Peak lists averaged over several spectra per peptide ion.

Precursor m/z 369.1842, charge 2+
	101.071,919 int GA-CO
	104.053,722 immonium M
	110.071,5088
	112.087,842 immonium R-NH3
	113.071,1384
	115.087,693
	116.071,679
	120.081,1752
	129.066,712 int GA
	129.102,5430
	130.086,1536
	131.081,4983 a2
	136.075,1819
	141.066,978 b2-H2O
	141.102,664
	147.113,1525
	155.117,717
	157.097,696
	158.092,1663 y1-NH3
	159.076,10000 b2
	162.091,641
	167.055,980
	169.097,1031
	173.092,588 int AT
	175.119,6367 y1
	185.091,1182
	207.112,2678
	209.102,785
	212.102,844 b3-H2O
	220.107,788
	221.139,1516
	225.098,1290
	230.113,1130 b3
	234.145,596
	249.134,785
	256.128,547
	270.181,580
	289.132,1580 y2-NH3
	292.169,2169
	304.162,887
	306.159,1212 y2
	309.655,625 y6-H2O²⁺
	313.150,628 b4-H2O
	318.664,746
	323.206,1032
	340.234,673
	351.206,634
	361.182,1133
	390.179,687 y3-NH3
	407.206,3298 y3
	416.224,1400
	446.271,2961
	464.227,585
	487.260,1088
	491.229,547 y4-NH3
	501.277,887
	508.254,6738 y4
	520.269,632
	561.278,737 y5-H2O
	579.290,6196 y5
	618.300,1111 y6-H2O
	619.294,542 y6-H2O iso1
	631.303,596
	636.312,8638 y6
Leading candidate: TGATTMR, 99%
Modified residues: none
Monoisotopic mass: 736.3538 Da
Matched intensity: 55%
Protein: Fe(3+) dicitrate transport protein FecA (fecA, P13036)
Organism: Escherichia coli

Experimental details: Organism: Escherichia coli. The data were collected using HCD fragmentation.